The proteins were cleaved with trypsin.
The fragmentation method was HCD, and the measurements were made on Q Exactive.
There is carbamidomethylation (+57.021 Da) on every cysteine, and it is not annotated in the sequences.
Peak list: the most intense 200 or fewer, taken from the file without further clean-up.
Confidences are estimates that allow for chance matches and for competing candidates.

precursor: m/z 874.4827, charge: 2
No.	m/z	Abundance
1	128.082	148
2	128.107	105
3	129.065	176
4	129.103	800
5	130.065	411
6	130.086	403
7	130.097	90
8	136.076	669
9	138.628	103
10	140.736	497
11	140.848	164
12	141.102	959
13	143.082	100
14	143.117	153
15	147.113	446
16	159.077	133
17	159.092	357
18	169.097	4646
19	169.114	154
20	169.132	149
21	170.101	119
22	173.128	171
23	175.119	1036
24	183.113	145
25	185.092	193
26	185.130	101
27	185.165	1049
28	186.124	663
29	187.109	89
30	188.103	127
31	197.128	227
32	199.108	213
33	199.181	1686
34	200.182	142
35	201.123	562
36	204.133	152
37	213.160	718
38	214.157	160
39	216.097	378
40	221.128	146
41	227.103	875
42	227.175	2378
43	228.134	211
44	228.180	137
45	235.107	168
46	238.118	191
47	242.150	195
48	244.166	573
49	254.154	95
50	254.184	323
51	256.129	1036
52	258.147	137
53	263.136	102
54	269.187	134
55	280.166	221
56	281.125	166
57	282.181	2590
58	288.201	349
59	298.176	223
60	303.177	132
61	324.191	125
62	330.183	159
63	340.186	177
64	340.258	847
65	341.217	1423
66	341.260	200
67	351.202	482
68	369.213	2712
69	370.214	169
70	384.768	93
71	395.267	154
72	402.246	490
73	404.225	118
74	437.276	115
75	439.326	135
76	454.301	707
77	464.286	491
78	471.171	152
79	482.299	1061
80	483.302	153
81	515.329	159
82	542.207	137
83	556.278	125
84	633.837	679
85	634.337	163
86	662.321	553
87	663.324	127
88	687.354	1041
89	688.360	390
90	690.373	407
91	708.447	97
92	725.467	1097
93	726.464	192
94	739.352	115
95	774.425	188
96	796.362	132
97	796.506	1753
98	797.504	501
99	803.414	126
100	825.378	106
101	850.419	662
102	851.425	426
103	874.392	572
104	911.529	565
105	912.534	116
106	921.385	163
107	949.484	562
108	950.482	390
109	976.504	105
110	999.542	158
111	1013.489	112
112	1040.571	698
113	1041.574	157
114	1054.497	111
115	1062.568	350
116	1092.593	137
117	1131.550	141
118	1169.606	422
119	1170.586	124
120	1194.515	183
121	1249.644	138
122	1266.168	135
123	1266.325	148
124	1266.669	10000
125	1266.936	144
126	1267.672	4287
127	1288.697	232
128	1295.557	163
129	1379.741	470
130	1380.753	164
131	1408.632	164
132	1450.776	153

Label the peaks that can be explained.
175.119 [y1] | 288.201 [y2] | 402.246 [y3] | 515.329 [y4] | 725.467 [y6] | 796.506 [y7] | 911.529 [y8] | 1040.571 [y9] | 1169.606 [y10] | 1266.669 [y11] | 633.837 [y11(2+)] | 1379.741 [y12] | 690.373 [y12(2+)] | 1450.776 [y13] | 774.425 [y14(2+)] | 201.123 [b2] | 298.176 [b3] | 369.213 [b4] | 482.299 [b5] | 708.447 [y6-17] | 1249.644 [y11-17] | 183.113 [b2-18] | 280.166 [b3-18] | 351.202 [b4-18] | 464.286 [b5-18] | 173.128 [a2] | 341.217 [a4] | 454.301 [a5] | 141.102 [internal-PA-28] | 169.097 [internal-PA] | 185.092 [internal-SP] | 185.130 [internal-AL] | 199.108 [internal-PE-28] | 199.181 [internal-II-28] | 227.103 [internal-PE] | 227.175 [internal-II] | 228.134 [internal-IN] | 238.118 [internal-SPA-18] | 256.129 [internal-SPA] | 282.181 [internal-PAL] | 340.186 [internal-LPE] | 395.267 [internal-APII] | 471.171 [internal-PEED] | 542.207 [internal-PEEDA] | 170.101 [internal-PA isotope] | 200.182 [internal-II-28 isotope] | 228.180 [internal-II isotope] | 370.214 [b4 isotope] | 483.302 [b5 isotope] | 634.337 [y11(2+) isotope] | 726.464 [y6 isotope] | 797.504 [y7 isotope] | 912.534 [y8 isotope] | 1041.574 [y9 isotope] | 1267.672 [y11 isotope] | 1380.753 [y12 isotope]

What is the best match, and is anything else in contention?
1. LSPALPEEDAPIINIR (prob. 99%)

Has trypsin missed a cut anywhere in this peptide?
None were missed.

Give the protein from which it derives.
Transketolase (TKT, H0Z8V2), residues 377 to 392.